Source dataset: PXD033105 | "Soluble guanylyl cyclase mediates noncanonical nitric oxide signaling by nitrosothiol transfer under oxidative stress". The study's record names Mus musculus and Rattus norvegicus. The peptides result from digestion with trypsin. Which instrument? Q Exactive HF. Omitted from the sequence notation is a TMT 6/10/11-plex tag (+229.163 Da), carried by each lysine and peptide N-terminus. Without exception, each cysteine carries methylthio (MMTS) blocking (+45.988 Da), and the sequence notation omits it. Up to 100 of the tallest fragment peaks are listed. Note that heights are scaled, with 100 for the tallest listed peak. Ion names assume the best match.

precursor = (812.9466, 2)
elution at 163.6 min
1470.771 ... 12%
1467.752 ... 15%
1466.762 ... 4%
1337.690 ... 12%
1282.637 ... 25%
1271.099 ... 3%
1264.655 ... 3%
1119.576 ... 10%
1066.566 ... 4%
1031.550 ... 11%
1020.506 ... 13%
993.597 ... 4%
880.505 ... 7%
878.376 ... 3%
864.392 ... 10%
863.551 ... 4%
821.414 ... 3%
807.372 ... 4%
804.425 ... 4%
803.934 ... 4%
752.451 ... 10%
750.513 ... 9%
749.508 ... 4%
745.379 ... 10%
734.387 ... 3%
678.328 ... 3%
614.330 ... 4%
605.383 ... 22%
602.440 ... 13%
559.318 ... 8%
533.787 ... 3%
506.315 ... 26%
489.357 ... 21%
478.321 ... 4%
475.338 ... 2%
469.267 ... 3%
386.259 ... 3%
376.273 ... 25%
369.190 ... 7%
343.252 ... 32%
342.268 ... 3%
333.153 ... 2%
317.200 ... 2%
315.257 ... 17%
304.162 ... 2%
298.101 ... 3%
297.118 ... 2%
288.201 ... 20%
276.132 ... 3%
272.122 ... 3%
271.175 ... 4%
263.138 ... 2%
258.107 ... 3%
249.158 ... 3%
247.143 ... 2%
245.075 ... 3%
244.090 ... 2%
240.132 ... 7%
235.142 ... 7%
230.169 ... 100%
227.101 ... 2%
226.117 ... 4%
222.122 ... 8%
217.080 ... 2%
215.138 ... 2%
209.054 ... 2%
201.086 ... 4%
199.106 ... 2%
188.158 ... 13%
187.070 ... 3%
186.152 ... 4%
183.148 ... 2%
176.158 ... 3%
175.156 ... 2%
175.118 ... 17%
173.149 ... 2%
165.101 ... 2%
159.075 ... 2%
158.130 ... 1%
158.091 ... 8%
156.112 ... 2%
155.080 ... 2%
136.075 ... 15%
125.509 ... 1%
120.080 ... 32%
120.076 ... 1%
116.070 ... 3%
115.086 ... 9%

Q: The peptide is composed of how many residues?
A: A total of 12 residues.

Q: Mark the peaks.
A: 175.118 y1 +R; 288.201 y2 +I; 559.318 y5 +AAE; 745.379 y7 +GE; 1020.506 y9 +FQ; 1119.576 y10 +V; 1282.637 y11 +Y; 343.252 b1 +I; 506.315 b2 +Y; 605.383 b3 +V; 752.451 b4 +F; 880.505 b5 +Q; 1066.566 b7 +GE; 1337.690 b10 +AAE; 158.091 y1-NH3; 271.175 y2-NH3; 315.257 a1; 478.321 a2; 803.934 p-H2O++; 804.425 p-NH3++; 159.075 internal GE-CO; 187.070 internal GE; 201.086 internal EA; 235.142 internal YV-CO; 247.143 internal VF; 258.107 internal GEA; 263.138 internal YV; 272.122 internal EAA; 276.132 internal FQ; 333.153 internal FQG; 120.080 imm F; 136.075 imm Y; 230.169 cleaved tag

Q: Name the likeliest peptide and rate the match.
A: IYVFQGEAAEIR
Estimated confidence: secure